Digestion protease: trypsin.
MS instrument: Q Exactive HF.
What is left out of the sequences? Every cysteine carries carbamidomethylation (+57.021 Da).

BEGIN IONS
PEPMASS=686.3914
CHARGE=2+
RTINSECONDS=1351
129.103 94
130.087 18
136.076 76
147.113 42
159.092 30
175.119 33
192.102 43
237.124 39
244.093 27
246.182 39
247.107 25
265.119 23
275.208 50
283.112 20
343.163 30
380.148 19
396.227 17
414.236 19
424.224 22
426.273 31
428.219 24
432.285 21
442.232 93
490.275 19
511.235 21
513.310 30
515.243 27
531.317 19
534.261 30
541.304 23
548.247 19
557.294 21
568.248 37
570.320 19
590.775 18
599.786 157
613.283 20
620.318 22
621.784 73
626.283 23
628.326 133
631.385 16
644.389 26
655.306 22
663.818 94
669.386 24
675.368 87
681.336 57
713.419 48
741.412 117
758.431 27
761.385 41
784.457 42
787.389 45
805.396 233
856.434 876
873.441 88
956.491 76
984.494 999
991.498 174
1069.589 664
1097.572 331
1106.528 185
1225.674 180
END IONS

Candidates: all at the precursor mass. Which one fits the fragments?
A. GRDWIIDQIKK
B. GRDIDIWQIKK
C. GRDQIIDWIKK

A, sequence GRDWIIDQIKK. The counts of b and y ions that match are 10 for A, 6 for B and 5 for C.

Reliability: 99%
Peak labels: y1-H2O (129.103) | y1-NH3 (130.087) | y1 (147.113) | imm. W (159.092) | internal DQ (244.093) | y2 (275.208) | y8-H2O++ (513.310) | b4 (515.243) | b5 (628.326) | y5 (631.385) | b6 (741.412) | b7 (856.434) | b8 (984.494) | a9 (1069.589) | b9 (1097.572) | b10 (1225.674)